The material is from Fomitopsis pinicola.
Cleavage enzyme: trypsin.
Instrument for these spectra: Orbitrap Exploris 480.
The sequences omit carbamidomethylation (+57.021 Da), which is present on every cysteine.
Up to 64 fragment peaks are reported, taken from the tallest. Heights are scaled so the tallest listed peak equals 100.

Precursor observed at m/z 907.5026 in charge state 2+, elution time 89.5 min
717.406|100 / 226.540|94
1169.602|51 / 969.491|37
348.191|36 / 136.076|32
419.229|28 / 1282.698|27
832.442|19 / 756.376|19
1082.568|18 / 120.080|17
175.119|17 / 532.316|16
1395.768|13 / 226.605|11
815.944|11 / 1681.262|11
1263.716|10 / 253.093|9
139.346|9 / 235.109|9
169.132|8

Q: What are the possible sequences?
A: ALYALLSLHDPLNFAR
Estimated confidence: 0.99

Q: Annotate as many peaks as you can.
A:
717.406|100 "y6" / 226.540|94 "unassigned"
1169.602|51 "y10" / 969.491|37 "y8"
348.191|36 "b3" / 136.076|32 "immonium Y"
419.229|28 "b4" / 1282.698|27 "y11"
832.442|19 "y7" / 756.376|19 "unassigned"
1082.568|18 "y9" / 120.080|17 "immonium F"
175.119|17 "y1" / 532.316|16 "b5"
1395.768|13 "y12" / 226.605|11 "unassigned"
815.944|11 "unassigned" / 1681.262|11 "unassigned"
1263.716|10 "unassigned" / 253.093|9 "internal HD"
139.346|9 "unassigned" / 235.109|9 "internal YA"
169.132|8 "unassigned"